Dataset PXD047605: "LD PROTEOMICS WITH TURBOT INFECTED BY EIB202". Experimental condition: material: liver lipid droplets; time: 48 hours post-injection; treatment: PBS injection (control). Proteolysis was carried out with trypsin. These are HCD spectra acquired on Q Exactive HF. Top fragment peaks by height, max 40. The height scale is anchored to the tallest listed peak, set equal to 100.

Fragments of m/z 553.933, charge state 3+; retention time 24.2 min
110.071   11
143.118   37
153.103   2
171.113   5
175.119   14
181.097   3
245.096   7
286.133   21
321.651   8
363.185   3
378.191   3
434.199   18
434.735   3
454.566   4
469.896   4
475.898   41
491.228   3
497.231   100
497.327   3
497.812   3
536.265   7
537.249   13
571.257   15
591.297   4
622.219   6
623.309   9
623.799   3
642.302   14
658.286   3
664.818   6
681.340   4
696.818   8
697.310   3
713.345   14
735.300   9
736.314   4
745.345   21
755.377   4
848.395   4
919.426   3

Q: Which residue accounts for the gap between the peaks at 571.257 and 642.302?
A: The gap equals 71.045 and corresponds to alanine (A), which has a residue mass of 71.037.

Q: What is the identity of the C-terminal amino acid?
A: Arginine (R).

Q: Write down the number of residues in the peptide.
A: The peptide has 15 residues.

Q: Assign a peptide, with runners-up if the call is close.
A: GLPM(ox)M(ox)TELLAHGSDR
Match probability: 0.99

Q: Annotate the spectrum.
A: 175.119 (y1), 434.199 (y4), 571.257 (y5), 286.133 (y5++), 642.302 (y6), 321.651 (y6++), 755.377 (y7), 378.191 (y7++), 434.735 (y8++), 696.818 (y12++), 745.345 (y13++), 497.231 (y13+++), 171.113 (b2), 664.818 (y12-CH4SO++), 713.345 (y13-CH4SO++), 153.103 (b2-H2O), 143.118 (a2), 245.096 (internal-PM(ox)), 622.219 (internal-PM(ox)M(ox)TE), 110.071 (imm. H)